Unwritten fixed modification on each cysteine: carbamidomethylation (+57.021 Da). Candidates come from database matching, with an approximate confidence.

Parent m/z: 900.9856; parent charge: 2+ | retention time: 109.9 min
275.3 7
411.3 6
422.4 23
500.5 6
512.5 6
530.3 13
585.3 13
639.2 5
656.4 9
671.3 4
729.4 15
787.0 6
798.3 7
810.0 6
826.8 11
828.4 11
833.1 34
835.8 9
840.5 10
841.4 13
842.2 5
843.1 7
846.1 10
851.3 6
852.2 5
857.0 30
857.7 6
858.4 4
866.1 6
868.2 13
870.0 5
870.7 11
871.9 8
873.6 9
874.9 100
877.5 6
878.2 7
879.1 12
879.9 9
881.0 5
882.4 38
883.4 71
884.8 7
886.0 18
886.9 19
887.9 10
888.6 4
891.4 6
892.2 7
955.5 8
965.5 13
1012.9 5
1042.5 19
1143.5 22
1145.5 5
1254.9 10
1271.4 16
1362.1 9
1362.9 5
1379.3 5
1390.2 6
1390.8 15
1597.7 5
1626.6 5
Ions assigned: y4 530.3, b6-NH3 639.2, b6 656.4, p-H2O++ 892.2, y9 1145.5, b11 1271.4
Proposed peptides:
1. IALSDRELVNCILER | 0.90
Calculated monoisotopic mass: 1799.9564 Da
Bond coverage: 2 of 14
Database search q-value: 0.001
Species: Saccharomyces cerevisiae
Stretches of unproven order: I1-R6, E7-C11, I12-R15

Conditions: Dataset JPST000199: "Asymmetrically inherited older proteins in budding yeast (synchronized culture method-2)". Biological source: Saccharomyces cerevisiae. Experimental condition: run type: fraction series; material: daughter cells; time: one synchronized cell cycle from virgin G1 cells; fraction: 21. The peptides come from proteins digested with trypsin. Instrument of acquisition: LTQ Orbitrap. Low-resolution MS/MS; allow 0.5 m/z on fragment masses.